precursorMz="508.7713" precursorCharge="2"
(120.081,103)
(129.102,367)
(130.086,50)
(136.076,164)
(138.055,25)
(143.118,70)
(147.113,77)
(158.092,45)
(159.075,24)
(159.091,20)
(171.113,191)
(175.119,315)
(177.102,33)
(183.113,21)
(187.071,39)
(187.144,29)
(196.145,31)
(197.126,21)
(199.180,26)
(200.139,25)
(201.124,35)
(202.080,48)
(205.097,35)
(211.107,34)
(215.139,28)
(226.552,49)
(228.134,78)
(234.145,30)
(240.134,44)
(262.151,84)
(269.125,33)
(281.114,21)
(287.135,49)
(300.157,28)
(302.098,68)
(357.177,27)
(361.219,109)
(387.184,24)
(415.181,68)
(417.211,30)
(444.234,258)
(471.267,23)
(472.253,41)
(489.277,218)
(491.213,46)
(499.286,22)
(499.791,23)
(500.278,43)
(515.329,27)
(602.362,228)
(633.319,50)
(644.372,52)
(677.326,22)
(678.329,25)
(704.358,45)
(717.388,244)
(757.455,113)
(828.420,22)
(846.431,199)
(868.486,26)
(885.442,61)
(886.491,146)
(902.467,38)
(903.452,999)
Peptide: IGEN[Deamidated]IQVSR
Estimated probability: 0.99
Modifications: deamidation on N4; Formula: C42H73N13O16; Calculated mass: 1015.5298 Da; Precursor mass error: -1.7 ppm; Bonds covered: 8 of 8; Protein match: Elongation factor Ts (tsf, H9UB54); Position in protein: 181-189; Residues whose order the peaks leave open: none
Explained peaks:
* 143.118 = a2
* 158.092 = y1-NH3
* 159.075 = int GE-CO
* 171.113 = b2
* 175.119 = y1
* 187.071 = int GE
* 200.139 = int QV-CO
* 228.134 = int QV
* 262.151 = y2
* 300.157 = b3
* 302.098 = int GEN[Deamidated]
* 357.177 = int N[Deamidated]IQ
* 361.219 = y3
* 387.184 = a4
* 415.181 = b4
* 471.267 = y4-H2O
* 472.253 = y4-NH3
* 489.277 = y4
* 602.362 = y5
* 717.388 = y6
* 828.420 = y7-H2O
* 846.431 = y7
* 885.442 = y8-H2O
* 903.452 = y8

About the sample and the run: The material is from Fervidobacterium pennivorans DSM 9078. Conditions of this sample: strain: DSM 9078; genome: CP003260. Cleavage enzyme: trypsin. Instrument used: Orbitrap Exploris 480.